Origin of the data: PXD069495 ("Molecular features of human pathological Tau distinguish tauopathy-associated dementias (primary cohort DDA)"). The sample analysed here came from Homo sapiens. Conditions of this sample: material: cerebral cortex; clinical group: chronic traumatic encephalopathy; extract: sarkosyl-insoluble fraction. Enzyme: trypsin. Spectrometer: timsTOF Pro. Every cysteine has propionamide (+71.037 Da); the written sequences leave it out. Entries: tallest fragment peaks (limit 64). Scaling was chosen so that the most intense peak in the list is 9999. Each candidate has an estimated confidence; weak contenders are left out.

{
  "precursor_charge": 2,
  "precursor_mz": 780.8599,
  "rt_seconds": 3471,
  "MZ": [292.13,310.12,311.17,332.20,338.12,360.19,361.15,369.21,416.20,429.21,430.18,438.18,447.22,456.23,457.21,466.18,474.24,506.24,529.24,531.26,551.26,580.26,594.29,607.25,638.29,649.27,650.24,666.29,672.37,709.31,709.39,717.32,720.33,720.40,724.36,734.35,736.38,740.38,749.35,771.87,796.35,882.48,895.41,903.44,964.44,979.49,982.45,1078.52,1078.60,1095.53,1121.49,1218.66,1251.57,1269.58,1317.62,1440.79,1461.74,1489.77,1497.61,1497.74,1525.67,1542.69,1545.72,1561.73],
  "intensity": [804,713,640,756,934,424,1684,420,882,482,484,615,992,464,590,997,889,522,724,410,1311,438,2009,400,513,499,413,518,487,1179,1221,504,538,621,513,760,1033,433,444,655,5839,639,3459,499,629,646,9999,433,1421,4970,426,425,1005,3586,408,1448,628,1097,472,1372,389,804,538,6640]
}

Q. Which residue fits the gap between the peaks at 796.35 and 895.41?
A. The spacing comes out at 99.06. That corresponds to valine (V), residue mass 99.07.

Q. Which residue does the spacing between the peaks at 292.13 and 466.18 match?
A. Observed difference: 174.05. Matching residue: cysteine (C) with propionamide. Residue mass: 174.05.

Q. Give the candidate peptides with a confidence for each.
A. GAYCLSVSDFDNAK 0.99

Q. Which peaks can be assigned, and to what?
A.
332.20: y3
447.22: y4
594.29: y5
709.31: y6
796.35: y7
895.41: y8
982.45: y9
1095.53: y10
1269.58: y11
292.13: b3
466.18: b4
666.29: b6
429.21: y4-H2O
964.44: y9-H2O
1078.52: y10-NH3
1251.57: y11-H2O
438.18: a4
638.29: a6
310.12: internal-YC-CO
338.12: internal-YC
474.24: internal-CLSV

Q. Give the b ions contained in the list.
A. b3, b4 and b6.

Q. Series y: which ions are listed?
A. y3, y4, y5, y6, y7, y8, y9, y10 and y11.

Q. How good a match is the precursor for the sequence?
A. The mass error is +8.1 ppm, as the calculated m/z is 780.8536.

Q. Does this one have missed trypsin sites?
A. Missed cleavages: none.